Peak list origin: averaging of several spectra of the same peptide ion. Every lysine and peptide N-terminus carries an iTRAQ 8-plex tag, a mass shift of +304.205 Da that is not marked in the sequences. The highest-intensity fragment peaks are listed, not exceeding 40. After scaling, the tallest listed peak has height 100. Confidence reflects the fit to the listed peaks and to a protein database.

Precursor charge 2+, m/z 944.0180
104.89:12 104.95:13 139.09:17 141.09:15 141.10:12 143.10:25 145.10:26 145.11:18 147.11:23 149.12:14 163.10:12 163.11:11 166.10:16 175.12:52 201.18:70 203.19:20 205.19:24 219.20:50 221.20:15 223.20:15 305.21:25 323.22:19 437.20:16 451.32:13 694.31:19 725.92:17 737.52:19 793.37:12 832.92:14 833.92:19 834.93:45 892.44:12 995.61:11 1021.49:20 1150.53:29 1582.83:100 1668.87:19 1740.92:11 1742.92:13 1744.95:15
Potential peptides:
#1 KEEVVGAEMMR - 0.99
Modifications: only the fixed ones; Calculated monoisotopic mass: 1886.0215 Da; Share of listed intensity explained: 26%; Cleavages seen: 7 of 10; Source protein: Protein translocase subunit SecA (secA, P10408); Location: 750-760; Organism: Escherichia coli; Order not fixed by the main ion series: G6-E8
Ions assigned:
y1: 175.12
cleaved tag: 305.21
y3: 437.20
y6: 694.31
b8^2+: 725.92
b1: 737.52
y7: 793.37
y8: 892.44
b3: 995.61
y9: 1021.49
y10: 1150.53

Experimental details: Origin (species): Escherichia coli. Peptide fragmentation: HCD.